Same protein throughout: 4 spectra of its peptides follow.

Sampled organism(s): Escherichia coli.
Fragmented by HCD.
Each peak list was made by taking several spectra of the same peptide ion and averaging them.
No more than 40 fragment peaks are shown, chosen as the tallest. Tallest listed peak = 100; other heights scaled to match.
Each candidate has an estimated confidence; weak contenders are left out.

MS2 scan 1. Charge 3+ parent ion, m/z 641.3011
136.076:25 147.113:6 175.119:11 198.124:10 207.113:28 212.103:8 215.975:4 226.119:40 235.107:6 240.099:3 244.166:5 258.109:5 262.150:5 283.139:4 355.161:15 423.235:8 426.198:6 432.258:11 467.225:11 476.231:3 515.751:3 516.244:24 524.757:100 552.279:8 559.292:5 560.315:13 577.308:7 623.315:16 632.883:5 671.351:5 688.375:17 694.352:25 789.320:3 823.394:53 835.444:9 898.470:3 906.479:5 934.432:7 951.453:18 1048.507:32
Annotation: 175.119 y1 +R; 262.150 y2 +S; 432.258 y4 +GI; 560.315 y5 +Q; 688.375 y6 +Q; 835.444 y7 +F; 906.479 y8 +A; 559.292 y10^2 +PN; 671.351 y6-NH3; 426.198 b4-H2O
Leading candidate: VSEQE(ox)SEPNAFQQGISR
Confidence: almost certain, 99%

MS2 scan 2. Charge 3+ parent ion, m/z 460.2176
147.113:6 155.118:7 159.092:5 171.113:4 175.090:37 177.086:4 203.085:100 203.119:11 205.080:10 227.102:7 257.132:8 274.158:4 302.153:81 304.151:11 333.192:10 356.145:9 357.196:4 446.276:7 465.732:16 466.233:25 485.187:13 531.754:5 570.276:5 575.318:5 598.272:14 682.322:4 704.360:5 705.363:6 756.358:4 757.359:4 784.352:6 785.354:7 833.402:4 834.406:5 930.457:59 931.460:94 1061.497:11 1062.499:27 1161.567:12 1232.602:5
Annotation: 147.113 y1 +K; 333.192 y2 +W; 446.276 y3 +L; 575.318 y4 +E; 704.360 y5 +E; 833.402 y6 +E; 930.457 y7 +P; 465.732 y7^2; 203.085 b2 +MA; 302.153 b3 +V; 175.090 a2; 274.158 a3; 171.113 int AV; 227.102 int PE; 356.145 int PEE; 485.187 int PEEE; 598.272 int PEEEL; 784.352 int PEEELW; 159.092 immonium W
Leading candidate: MAVM(ox)PEEELWK
Confidence: almost certain, 99%

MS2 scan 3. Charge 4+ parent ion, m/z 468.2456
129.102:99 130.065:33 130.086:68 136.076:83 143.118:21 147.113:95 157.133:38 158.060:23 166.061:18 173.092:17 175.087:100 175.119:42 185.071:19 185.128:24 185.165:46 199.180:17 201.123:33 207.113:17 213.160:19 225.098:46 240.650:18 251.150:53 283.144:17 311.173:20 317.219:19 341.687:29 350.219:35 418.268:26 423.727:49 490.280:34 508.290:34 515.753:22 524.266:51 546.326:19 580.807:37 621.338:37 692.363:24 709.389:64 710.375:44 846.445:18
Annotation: 147.113 y1 +K; 317.219 y3 +GL; 418.268 y4 +T; 546.326 y5 +Q; 709.389 y6 +Y; 846.445 y7 +H; 423.727 y7^2; 580.807 y10^2 +LNS; 213.160 b2 +VL; 350.219 b3 +H; 129.102 y1-H2O; 130.086 y1-NH3; 201.123 y4-NH3^2; 515.753 y9-NH3^2; 185.165 a2; 225.098 int SH; 251.150 int LH; 136.076 immonium Y
Leading candidate: VLHS(ox)AWLNSHYQTGLK
Confidence: almost certain, 99%

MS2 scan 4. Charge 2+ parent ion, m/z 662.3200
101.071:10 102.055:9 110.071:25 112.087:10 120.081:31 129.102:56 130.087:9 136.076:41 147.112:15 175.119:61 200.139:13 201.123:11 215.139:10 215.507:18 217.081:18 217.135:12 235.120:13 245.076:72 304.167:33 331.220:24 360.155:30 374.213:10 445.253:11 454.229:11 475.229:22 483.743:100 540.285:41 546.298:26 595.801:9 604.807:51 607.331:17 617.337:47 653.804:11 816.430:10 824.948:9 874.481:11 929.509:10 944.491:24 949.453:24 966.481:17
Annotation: 175.119 y1 +R; 331.220 y2 +R; 607.331 y4 +FE; 966.481 y7 +PFD; 483.743 y7^2; 540.285 y8^2 +I; 604.807 y9^2 +E; 245.076 b2 +DE; 949.453 y7-NH3; 475.229 y7-NH3^2; 595.801 y9-H2O^2; 217.081 a2; 653.804 precursor-NH3^2; 360.155 int PFD; 102.055 immonium E; 112.087 immonium R-NH3; 120.081 immonium F
Leading candidate: DEIPFDFERR
Confidence: almost certain, 99%

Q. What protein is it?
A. Magnesium-transporting ATPase, P-type 1 (mgtA, P0ABB8).

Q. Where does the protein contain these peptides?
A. MAVMPEEELWK (45-55), VSEQESEPNAFQQGISR (271-287), VLHSAWLNSHYQTGLK (399-414), DEIPFDFERR (441-450).

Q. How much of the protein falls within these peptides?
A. Covered residues: 54/898 (6%).